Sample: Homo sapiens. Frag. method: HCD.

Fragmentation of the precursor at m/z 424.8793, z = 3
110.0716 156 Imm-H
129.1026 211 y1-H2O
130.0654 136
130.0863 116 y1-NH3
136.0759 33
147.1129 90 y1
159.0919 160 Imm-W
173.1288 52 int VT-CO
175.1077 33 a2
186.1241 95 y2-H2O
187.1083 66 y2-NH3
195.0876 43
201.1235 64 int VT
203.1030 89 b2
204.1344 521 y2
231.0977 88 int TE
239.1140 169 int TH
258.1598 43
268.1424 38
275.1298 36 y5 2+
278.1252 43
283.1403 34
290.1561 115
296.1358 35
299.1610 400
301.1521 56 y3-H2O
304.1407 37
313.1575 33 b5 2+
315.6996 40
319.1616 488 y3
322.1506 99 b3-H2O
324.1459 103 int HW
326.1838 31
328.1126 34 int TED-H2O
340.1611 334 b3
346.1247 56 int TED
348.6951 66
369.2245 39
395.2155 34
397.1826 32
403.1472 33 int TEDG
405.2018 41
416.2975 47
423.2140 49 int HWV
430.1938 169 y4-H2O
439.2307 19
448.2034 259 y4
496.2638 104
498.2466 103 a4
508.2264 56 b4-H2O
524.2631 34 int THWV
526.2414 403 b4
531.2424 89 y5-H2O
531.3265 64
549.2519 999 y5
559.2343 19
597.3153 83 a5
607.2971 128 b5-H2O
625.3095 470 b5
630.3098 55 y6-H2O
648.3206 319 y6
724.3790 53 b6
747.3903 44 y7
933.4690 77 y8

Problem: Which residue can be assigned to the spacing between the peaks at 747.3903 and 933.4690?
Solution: A difference of 186.0787 is observed; it matches tryptophan (W), residue mass 186.0793.

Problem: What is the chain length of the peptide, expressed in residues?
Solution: 11 residues in total.

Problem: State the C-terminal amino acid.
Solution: K, that is, lysine.

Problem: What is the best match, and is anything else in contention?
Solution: TTHWVVTEDGK 99%

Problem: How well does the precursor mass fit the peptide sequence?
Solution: By calculation the m/z is 424.8788, which means an error of +1.1 ppm.

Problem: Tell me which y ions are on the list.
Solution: y1, y2, y3, y4, y5, y6, y7 and y8.